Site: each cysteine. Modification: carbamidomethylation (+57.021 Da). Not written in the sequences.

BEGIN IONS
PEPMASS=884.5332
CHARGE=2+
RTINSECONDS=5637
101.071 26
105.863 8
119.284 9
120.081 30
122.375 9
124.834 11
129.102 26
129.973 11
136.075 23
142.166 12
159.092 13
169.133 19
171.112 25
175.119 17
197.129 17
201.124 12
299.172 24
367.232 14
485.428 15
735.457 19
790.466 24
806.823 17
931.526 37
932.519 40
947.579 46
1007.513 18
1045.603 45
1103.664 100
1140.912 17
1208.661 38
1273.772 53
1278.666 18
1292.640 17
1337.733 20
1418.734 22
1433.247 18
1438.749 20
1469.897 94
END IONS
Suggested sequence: AVQPVGIGVLSTTTLLAK (fairly confident)
Elemental formula: C80H142N20O24
Theoretical neutral mass: 1767.0506 Da
Error: +0.7 ppm
Share of listed intensity explained: 51%
Cleavages seen: 5 of 17
Protein match: Uncharacterized protein (TGME49_211460, A0A125YMI0)
Location: 304-321
Precursor neutral mass: 1767.052 Da
Stretches of unproven order: A1-V2, P4-V5, G6-I7, G8-V9, L10-K18
Explained peaks:
101.071 → immonium Q
129.102 → y1-H2O
169.133 → internal PV-CO
171.112 → b2
197.129 → internal PV
201.124 → y2-NH3
299.172 → b3
367.232 → internal PVGI
735.457 → y15++
790.466 → y16-H2O++
947.579 → y9
1103.664 → y11
1273.772 → y13
1469.897 → y15

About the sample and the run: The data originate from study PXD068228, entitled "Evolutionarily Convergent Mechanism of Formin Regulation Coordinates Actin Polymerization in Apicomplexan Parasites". Derived from Toxoplasma gondii ME49. The sample: strain: ME49; extract: in-gel tryptic digest. Peptides were produced with trypsin as the protease. Tandem mass spectra were obtained on Orbitrap Eclipse.